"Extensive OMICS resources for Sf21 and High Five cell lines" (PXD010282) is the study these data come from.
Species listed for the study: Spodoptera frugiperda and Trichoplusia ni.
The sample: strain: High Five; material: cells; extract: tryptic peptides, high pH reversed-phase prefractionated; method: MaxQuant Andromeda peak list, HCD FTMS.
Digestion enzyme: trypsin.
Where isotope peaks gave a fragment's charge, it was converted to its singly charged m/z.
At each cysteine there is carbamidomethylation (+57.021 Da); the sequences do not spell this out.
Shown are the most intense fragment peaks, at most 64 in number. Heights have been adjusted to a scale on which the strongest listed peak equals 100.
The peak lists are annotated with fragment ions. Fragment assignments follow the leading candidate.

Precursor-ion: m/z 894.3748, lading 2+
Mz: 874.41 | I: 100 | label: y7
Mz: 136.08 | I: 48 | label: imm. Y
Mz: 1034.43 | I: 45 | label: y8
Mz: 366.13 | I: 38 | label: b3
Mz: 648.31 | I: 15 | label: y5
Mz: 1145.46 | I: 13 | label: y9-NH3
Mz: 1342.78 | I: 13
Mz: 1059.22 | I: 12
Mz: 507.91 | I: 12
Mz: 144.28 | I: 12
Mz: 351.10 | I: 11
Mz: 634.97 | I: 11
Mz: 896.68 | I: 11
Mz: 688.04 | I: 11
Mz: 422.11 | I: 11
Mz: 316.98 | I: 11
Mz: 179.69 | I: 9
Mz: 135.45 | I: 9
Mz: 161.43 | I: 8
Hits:
1. SDYLM(ox)QCPENNCIK [90%]
PTMs: oxidation on M5
Chemical formula: C72H114N20O27S3
Error: +1.5 ppm
Intensity explained: 65%
Bond coverage: 4 of 13
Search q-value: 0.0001
Organism: Trichoplusia ni
Measured neutral mass: 1786.735 Da